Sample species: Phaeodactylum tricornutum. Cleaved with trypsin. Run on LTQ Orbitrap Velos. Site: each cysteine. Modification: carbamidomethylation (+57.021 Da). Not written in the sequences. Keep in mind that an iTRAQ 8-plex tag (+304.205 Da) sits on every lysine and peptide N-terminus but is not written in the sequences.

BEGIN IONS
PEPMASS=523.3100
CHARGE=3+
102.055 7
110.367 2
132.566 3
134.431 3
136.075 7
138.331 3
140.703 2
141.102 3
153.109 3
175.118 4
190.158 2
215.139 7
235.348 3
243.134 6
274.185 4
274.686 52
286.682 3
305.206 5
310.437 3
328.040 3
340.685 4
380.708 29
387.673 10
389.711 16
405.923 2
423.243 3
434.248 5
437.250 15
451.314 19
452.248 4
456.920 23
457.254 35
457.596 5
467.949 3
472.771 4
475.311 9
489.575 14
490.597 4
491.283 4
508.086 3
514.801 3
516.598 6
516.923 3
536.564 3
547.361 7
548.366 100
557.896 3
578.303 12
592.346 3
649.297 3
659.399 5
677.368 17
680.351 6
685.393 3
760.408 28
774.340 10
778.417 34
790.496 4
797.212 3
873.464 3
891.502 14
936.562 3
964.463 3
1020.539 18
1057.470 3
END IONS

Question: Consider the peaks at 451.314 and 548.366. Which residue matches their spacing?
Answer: Gap of 97.052 observed, consistent with residue mass 97.053 for proline (P).

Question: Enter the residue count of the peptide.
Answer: Its length is 9 residues.

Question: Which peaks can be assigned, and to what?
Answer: y1 +K at 451.314 | y2 +P at 548.366 | y2^2 at 274.686 | y4 +LE at 790.496 | b1 +E at 434.248 | b3 +SG at 578.303 | b4 +V at 677.368 | b5 +T at 778.417 | b6 +L at 891.502 | b7 +E at 1020.539 | y3-H2O at 659.399 | b5-H2O at 760.408 | internal TL at 215.139 | imm(E) at 102.055

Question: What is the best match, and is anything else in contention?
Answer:
- ESGVTLEPK	0.99

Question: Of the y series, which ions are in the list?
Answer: y1, y2 and y4.

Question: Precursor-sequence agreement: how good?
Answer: Calculated m/z 523.3099 implies an error of +0.2 ppm.

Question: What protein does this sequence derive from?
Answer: Uncharacterized protein (PTTT1_LOCUS41998, A0A8J9SC95), residues 128 to 136.

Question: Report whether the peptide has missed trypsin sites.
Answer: There are none.